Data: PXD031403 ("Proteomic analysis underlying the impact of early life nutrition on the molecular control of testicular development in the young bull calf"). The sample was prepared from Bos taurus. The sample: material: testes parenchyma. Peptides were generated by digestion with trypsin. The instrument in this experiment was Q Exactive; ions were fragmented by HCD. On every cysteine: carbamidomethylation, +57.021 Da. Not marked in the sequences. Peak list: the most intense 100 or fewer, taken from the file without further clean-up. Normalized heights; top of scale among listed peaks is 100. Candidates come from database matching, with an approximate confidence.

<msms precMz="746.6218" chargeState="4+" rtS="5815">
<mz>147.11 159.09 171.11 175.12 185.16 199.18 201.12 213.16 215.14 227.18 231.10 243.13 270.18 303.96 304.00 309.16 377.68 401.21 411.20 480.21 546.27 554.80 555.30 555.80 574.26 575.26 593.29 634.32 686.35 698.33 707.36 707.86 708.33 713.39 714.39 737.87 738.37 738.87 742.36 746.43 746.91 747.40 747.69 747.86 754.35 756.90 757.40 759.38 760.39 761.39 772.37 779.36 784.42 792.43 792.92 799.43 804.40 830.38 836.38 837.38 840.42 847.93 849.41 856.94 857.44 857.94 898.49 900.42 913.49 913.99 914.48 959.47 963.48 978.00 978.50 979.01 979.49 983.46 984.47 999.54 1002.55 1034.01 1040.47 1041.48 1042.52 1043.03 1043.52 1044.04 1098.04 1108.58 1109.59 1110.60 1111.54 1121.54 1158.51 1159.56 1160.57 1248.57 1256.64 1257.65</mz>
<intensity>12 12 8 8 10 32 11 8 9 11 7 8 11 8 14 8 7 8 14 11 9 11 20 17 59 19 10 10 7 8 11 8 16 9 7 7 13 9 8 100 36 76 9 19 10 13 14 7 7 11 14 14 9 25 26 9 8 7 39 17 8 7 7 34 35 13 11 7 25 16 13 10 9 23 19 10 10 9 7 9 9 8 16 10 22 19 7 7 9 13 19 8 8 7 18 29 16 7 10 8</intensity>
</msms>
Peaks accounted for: y1 +K (147.11) | y12^2+ (707.36) | y13^2+ +V (756.90) | y14^2+ +A (792.43) | y15^2+ +E (856.94) | y16^2+ +L (913.49) | y17^2+ +E (978.00) | y18^2+ +E (1042.52) | b4 (411.20) | b5 +Y (574.26) | b7 +PT (772.37) | b8 +Q (900.42) | b10 +EE (1158.51) | y11-H2O^2+ (634.32) | y15-H2O^2+ (847.93) | y18-NH3^2+ (1034.01) | y19-NH3^2+ (1098.04) | b7-H2O (754.35) | b7-H2O^2+ (377.68) | a5 (546.27) | prec-NH3^4+ (742.36) | internal PTQEEL (698.33) | b5 iso1 (575.26) | y12^2+ iso1 (707.86) | y13^2+ iso1 (757.40) | y14^2+ iso1 (792.92) | y15^2+ iso1 (857.44) | y15^2+ iso2 (857.94) | y16^2+ iso1 (913.99) | y17^2+ iso1 (978.50) | y17^2+ iso2 (979.01) | y18^2+ iso1 (1043.03) | y18^2+ iso2 (1043.52) | y18^2+ iso3 (1044.04)
Peptide candidates:
1. HSSVYPTQEELEAVQNMVSHTERALK, 90%
Mods: none; Monoisotopic mass: 2982.4505 Da; Mass error: +2.5 ppm; Bonds covered: 11 of 25; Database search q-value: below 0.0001